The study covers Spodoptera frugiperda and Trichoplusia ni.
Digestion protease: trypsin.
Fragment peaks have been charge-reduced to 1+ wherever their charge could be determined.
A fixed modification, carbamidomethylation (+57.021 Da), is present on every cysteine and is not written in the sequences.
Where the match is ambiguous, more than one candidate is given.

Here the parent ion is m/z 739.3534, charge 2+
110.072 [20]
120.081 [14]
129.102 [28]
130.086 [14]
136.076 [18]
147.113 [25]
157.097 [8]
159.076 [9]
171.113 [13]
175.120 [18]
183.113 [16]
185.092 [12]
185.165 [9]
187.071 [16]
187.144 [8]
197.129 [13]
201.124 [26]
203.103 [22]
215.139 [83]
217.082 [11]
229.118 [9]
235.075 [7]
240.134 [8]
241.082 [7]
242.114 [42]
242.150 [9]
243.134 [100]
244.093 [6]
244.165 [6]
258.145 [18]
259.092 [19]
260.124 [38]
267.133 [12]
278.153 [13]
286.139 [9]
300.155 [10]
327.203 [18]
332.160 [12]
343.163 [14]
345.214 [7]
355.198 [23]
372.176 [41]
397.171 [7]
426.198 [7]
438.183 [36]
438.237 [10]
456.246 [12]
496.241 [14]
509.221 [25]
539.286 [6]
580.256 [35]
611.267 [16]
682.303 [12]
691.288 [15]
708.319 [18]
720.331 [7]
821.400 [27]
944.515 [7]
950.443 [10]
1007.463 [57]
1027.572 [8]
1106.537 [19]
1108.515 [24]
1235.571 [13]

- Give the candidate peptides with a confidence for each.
  LEEVGELQAACMK
How sure: confident
Competing matches: none close

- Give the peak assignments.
  y1-H2O (129.10), y1-NH3 (130.09), y1 (147.11), int(VG) (157.10), int(GE-CO) (159.08), int(GE) (187.07), int(EV-CO) (201.12), a2 (215.14), int(EV) (229.12), int(EE-H2O) (241.08), int(LQ) (242.15), b2 (243.13), int(EE) (259.09), y2 (278.15), int(EVG) (286.14), int(GEL) (300.16), b3 (372.18), y3 (438.18), y4 (509.22), y5 (580.26), y6-NH3 (691.29), y6 (708.32), y7 (821.40), y8 (950.44), y9 (1007.46), y10 (1106.54), y11 (1235.57)

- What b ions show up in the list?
  b2 and b3.

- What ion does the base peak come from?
  At m/z 243.134 the ion is b2, which denotes the first 2 residues (LE), charge 1+.